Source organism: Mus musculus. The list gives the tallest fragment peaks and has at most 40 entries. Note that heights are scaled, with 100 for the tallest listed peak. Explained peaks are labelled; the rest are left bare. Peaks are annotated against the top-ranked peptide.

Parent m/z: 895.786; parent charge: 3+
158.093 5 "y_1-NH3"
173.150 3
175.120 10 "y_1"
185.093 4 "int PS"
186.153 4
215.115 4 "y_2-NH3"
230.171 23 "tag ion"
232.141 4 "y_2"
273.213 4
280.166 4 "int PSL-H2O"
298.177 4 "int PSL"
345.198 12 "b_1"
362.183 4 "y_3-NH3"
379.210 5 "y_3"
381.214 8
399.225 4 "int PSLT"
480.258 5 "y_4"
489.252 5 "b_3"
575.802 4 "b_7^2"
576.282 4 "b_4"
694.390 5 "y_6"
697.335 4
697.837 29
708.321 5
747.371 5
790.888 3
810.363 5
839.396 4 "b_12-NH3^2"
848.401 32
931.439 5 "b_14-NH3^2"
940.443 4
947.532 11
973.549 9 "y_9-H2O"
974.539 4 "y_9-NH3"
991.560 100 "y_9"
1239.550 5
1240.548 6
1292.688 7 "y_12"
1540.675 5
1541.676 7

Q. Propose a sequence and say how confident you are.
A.
  (tmt)-N(deam)GSSC(cam)GK(tmt)ENVSDPSLTITFGR (confidence 90%)

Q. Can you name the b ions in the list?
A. b1, b3, b4 and b7.